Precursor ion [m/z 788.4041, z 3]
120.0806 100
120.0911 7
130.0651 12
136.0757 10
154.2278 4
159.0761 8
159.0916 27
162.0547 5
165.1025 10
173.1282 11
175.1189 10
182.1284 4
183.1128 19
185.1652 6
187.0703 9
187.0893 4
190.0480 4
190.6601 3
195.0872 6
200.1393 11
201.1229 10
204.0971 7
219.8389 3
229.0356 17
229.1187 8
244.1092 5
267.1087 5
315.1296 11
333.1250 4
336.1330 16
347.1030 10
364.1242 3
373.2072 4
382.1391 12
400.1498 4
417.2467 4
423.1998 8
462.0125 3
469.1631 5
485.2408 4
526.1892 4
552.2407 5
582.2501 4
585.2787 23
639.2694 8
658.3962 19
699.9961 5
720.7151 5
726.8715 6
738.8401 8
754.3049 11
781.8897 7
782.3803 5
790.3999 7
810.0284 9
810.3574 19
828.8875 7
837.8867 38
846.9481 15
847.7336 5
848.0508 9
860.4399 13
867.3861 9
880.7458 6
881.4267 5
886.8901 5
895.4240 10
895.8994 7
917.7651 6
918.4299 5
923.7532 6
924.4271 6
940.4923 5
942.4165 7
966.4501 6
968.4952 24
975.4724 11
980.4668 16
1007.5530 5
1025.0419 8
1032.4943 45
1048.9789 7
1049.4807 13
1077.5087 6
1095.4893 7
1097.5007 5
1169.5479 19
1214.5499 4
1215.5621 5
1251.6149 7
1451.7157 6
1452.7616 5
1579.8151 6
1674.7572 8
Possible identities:
#1 DAQIGWIQTVEDLHERVPEK [very likely, 90%]
Modified residues: none | Formula: C104H163N29O34 | Calculated monoisotopic mass: 2362.1917 Da | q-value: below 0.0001 | Residues whose order the peaks leave open: D1-A2, Q8-V10, E11-D12, L13-V17, P18-K20
Peak assignments: 159.0761 a2, 159.0916 imm W, 187.0703 b2, 315.1296 b3, 373.2072 y3, 485.2408 b5, 781.8897 y13-NH3 2+, 790.3999 y13 2+, 846.9481 y14 2+, 895.4240 b8-NH3, 968.4952 y16 2+, 1007.5530 y8, 1025.0419 y17 2+, 1251.6149 y10, 1451.7157 b13-H2O, 1579.8151 y13

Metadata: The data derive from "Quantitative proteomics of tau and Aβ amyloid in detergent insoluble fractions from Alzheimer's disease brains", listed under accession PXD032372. Sample species: Homo sapiens. The sample: material: frontal cortex; clinical group: Alzheimer's disease. The protein sample was treated with trypsin for digestion. Instrument and fragmentation method: Orbitrap Eclipse, HCD.